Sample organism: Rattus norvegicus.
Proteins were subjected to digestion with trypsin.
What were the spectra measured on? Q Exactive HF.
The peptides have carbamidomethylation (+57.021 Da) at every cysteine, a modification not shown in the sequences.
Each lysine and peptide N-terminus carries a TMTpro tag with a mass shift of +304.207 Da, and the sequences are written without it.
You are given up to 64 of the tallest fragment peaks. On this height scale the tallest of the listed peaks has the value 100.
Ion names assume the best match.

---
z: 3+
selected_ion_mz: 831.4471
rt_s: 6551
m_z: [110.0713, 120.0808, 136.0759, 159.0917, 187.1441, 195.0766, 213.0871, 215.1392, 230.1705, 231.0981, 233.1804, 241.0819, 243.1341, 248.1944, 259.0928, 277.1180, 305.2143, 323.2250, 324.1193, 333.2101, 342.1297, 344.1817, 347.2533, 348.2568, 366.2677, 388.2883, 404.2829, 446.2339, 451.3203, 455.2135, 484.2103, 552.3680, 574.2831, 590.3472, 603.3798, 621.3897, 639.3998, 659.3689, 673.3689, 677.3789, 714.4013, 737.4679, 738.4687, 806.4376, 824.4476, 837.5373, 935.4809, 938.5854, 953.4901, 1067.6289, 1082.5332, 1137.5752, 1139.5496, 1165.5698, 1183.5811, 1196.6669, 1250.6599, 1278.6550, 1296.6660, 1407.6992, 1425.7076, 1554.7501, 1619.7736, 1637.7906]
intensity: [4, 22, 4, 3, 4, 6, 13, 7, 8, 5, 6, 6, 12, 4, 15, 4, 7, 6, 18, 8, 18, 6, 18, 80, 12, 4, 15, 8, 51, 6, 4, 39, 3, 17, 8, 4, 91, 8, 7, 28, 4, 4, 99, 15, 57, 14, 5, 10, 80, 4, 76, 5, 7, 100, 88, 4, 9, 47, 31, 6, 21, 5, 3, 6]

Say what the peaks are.
120.0808,Imm-F
187.1441,internal-TL-CO
213.0871,internal-ET-H2O
215.1392,internal-TL
231.0981,internal-ET
241.0819,internal-EE-H2O
243.1341,internal-LE
259.0928,internal-EE
277.1180,internal-FE
305.2143,tag ion
344.1817,internal-ETL
404.2829,b1
451.3203,y1
552.3680,y2
590.3472,b3
621.3897,y3-H2O
639.3998,y3
659.3689,b4-H2O
677.3789,b4
738.4687,y4
806.4376,b5-H2O
824.4476,b5
837.5373,y5
935.4809,b6-H2O
938.5854,y6
953.4901,b6
1067.6289,y7
1082.5332,b7
1165.5698,b8-H2O
1183.5811,b8
1196.6669,y8
1278.6550,b9-H2O
1296.6660,b9
1407.6992,b10-H2O
1425.7076,b10
1554.7501,b11
1637.7906,b12-H2O

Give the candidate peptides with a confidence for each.
VGESFEETLEETVVSTK
Reliability: 99%

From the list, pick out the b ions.
b1, b3, b4, b5, b6, b7, b8, b9, b10 and b11.